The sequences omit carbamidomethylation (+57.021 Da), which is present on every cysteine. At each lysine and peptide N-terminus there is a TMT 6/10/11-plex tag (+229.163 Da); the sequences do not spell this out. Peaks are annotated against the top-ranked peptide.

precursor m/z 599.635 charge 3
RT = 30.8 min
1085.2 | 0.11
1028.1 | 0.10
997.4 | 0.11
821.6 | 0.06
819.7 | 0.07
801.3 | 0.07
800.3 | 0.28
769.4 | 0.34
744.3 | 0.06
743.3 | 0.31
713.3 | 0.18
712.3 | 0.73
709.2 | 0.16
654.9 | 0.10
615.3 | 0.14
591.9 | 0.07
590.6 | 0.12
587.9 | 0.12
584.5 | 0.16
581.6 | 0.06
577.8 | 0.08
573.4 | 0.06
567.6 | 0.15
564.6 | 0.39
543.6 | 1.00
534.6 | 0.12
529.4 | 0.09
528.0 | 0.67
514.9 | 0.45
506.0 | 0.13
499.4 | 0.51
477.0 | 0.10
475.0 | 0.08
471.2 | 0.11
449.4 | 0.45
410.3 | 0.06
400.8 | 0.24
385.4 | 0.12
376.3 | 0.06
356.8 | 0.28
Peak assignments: {"y8²⁺": 356.8, "y9-H2O²⁺": 376.3, "y9²⁺": 385.4, "b7²⁺": 400.8, "b8²⁺": 449.4, "y5": 471.2, "y11²⁺": 499.4, "b9²⁺": 514.9, "y12²⁺ or y6": 528.0, "b10²⁺": 543.6, "y7 or b5": 615.3, "b13-H2O²⁺": 654.9, "y8": 712.3, "y8+i": 713.3, "b6": 743.3, "b6+i": 744.3, "y9": 769.4, "b7": 800.3, "b7+i": 801.3, "y11": 997.4}
Potential peptides:
1. GEAGAQGPMGPSGPAGAR (probable)
Modifications: only the fixed ones
Calculated monoisotopic mass: 1795.8838 Da
Explained intensity: 73%
Cleavages seen: 6 of 17
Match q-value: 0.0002
Protein match: Collagen alpha-1(II) chain (COL2A1, P02458)
Position in protein: 1089-1106
Organism: Homo sapiens
Residues the ladder does not order: G1-Q6, P11-G13, P14-R18

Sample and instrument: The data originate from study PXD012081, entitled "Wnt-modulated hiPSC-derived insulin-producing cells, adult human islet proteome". Taxon: Homo sapiens. Experimental condition: run type: fraction series; material: hiPSC-derived pancreatic endocrine cells and adult pancreatic islets (mixed in TMT pool); extract: basic pH reversed-phase peptide fraction. Digestion enzyme: trypsin. The instrument was Orbitrap Fusion, and the fragmentation method was CID. Expect fragment mass errors of up to 0.5 m/z.